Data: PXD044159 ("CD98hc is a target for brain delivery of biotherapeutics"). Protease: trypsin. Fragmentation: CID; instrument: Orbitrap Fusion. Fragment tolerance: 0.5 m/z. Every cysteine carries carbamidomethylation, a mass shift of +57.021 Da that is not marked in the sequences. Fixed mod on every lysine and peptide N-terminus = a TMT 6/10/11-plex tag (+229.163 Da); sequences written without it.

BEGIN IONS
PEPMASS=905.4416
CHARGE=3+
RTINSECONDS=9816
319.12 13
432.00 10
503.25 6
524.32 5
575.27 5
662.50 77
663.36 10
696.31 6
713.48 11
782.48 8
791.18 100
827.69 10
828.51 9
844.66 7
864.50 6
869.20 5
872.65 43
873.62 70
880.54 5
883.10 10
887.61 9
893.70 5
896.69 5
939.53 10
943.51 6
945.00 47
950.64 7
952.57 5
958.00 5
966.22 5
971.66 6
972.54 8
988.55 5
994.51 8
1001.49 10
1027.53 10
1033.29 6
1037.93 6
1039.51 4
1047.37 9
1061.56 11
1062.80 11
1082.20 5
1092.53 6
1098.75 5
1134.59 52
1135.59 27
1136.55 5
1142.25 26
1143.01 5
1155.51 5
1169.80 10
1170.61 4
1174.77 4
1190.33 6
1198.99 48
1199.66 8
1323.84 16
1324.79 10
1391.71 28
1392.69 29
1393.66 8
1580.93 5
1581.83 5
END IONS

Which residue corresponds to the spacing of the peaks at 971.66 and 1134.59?
Gap of 162.93 observed, consistent with residue mass 163.06 for tyrosine (Y).

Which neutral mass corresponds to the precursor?
Neutral mass = 3 × (m/z − 1.00728) = 2713.303 Da.

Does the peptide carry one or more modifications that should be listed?
No modification to report.

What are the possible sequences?
FFVTSCYPCPGPNMNPIALGSR [99%]

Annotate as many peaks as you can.
319.12 [y3] | 503.25 [y5] | 713.48 [y7] | 827.69 [y8] | 1323.84 [y13] | 662.50 [y13(2+)] | 1580.93 [y15] | 791.18 [y15(2+)] | 872.65 [y16(2+)] | 952.57 [y17(2+)] | 524.32 [b2] | 971.66 [b6] | 1134.59 [b7] | 1391.71 [b9] | 1001.49 [b15(2+)] | 1142.25 [b18(2+)] | 1198.99 [b19(2+)] | 1169.80 [y21(2+) or y11] | 1135.59 [b7 M+1] | 1324.79 [y13 M+1] | 1392.69 [b9 M+1] | 1581.83 [y15 M+1]

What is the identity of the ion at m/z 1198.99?
The m/z 1198.99 peak is b19(2+), meaning the first 19 residues (FFVTSCYPCPGPNMNPIAL), charge 2+.